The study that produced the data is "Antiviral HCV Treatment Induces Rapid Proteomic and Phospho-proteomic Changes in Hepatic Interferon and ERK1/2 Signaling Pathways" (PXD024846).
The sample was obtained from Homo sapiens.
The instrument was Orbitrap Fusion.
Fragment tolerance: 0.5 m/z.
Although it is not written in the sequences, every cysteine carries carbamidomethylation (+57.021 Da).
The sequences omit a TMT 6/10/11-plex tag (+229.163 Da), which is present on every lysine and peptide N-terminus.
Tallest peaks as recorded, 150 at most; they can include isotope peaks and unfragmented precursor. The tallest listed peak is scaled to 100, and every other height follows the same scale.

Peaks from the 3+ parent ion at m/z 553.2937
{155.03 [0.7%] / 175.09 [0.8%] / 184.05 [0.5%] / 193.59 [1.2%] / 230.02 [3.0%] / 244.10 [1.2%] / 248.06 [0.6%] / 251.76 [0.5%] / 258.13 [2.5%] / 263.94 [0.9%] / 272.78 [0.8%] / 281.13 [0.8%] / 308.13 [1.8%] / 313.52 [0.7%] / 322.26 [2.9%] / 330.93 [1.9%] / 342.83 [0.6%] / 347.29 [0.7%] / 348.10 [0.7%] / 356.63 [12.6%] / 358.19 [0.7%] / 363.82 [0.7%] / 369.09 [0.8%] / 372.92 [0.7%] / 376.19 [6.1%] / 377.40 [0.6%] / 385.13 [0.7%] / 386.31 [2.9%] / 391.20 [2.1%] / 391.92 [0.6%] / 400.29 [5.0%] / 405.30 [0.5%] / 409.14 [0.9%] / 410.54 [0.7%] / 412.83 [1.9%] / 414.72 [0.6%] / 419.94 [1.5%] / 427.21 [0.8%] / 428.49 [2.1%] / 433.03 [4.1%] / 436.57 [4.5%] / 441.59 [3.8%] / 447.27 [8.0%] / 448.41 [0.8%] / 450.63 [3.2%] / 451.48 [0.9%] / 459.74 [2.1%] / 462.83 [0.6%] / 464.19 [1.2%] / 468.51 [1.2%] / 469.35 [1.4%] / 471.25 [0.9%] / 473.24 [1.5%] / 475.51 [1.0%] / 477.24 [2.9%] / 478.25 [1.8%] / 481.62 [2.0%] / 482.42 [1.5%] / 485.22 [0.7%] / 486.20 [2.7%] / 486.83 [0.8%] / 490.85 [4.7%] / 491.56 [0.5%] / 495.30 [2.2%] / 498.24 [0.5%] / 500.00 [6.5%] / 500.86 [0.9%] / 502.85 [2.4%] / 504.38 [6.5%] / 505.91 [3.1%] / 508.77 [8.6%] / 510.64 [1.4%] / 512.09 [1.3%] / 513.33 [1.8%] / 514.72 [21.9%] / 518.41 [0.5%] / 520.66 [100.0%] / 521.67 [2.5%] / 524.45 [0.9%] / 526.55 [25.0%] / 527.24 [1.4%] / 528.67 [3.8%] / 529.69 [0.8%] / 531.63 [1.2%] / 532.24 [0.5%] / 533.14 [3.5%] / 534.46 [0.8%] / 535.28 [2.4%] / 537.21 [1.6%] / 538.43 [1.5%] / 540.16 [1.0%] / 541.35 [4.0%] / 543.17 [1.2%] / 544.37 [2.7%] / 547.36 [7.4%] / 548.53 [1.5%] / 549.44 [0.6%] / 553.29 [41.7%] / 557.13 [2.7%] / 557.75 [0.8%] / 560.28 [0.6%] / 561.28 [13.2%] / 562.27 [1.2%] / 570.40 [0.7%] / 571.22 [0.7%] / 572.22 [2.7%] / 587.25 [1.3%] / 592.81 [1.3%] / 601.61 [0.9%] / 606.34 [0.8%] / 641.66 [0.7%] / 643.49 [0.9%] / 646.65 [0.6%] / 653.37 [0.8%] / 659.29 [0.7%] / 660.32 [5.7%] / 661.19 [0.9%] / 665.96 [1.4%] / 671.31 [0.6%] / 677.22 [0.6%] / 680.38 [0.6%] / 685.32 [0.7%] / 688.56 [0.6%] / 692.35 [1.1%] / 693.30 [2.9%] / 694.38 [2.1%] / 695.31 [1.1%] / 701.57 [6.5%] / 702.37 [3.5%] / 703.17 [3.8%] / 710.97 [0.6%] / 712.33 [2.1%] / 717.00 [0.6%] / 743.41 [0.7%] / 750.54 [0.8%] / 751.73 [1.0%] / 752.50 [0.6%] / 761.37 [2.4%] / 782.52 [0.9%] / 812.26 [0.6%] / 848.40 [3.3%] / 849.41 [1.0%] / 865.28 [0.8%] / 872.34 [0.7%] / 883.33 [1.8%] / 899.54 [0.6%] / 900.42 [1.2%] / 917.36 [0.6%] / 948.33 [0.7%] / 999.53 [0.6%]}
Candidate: REQS(+79.97)STVNAK (95%)
Precursor error: -0.6 ppm
Backbone bonds with an ion: 8 of 9
Protein: ATP-binding cassette sub-family F member 3 (ABCF3, Q9NUQ8)
Protein positions: 112-121
Measured neutral mass: 1656.859 Da
Order not fixed by the main ion series: Q3-S4
Identified fragments: 258.13 = b2 2+, 356.63 = b4-H3PO4 2+, 376.19 = y1, 386.31 = b1, 400.29 = b5-H3PO4 2+, 447.27 = y2, 448.41 = y2 iso1, 450.63 = b6-H3PO4 2+, 520.66 = p-H3PO4 3+, 557.13 = b8-H3PO4 2+, 561.28 = y3, 562.27 = y3 iso1, 572.22 = y8 2+, 660.32 = y4, 661.19 = y4 iso1, 712.33 = b4-H3PO4, 761.37 = y5, 848.40 = y6, 849.41 = y6 iso1